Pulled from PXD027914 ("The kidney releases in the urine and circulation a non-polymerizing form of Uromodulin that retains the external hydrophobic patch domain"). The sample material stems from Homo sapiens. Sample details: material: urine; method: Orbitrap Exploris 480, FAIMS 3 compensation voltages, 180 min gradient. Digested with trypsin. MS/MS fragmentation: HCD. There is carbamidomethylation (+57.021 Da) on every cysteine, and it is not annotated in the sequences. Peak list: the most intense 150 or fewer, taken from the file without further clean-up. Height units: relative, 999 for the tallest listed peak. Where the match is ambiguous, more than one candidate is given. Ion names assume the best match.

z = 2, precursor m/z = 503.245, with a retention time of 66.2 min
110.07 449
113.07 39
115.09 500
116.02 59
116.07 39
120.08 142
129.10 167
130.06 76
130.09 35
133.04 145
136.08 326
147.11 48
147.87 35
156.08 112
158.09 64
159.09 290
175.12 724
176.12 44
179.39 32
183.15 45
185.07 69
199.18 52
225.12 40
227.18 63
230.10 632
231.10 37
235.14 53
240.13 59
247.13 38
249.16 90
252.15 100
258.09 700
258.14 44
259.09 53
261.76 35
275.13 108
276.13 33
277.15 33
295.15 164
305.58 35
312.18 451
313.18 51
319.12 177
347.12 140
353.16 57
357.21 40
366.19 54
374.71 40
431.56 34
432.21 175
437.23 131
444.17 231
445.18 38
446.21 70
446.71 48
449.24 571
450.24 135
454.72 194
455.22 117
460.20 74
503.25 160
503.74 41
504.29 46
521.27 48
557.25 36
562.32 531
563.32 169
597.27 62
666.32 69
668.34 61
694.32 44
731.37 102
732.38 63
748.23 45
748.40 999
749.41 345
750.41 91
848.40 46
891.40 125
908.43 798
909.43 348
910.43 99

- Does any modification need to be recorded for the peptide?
  None to report.

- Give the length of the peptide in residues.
  Peptide length = 7 residues.

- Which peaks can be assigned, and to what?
  * 175.12 = y_1
* 312.18 = y_2
* 449.24 = y_3
* 562.32 = y_4
* 748.40 = y_5
* 374.71 = y_5^2+
* 908.43 = y_6
* 454.72 = y_6^2+
* 258.09 = b_2
* 444.17 = b_3
* 557.25 = b_4
* 158.09 = y_1-NH3
* 295.15 = y_2-NH3
* 432.21 = y_3-NH3
* 731.37 = y_5-NH3
* 366.19 = y_5-NH3^2+
* 891.40 = y_6-NH3
* 446.21 = y_6-NH3^2+
* 230.10 = a_2
* 503.25 = prec^2+
* 275.13 = HH internal
* 319.12 = CW-CO internal
* 347.12 = CW internal
* 437.23 = WLH internal
* 460.20 = CWL internal
* 110.07 = imm(H)
* 133.04 = imm(C(cam))
* 159.09 = imm(W)
* 176.12 = y_1 isotope
* 231.10 = a_2 isotope
* 259.09 = b_2 isotope
* 313.18 = y_2 isotope
* 445.18 = b_3 isotope
* 446.71 = y_6-NH3^2+ isotope
* 450.24 = y_3 isotope
* 455.22 = y_6^2+ isotope
* 749.41 = y_5 isotope
* 750.41 = y_5 2nd isotope
* 909.43 = y_6 isotope
* 910.43 = y_6 2nd isotope

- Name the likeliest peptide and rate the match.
  PCWLHHR
Certainty: 99%

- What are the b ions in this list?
  b2, b3 and b4.

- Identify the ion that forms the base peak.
  The peak at m/z 748.40 belongs to y_5, i.e. the last 5 residues (WLHHR), charge 1+.

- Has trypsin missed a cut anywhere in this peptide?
  No site was missed.

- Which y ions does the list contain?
  y1, y2, y3, y4, y5 and y6.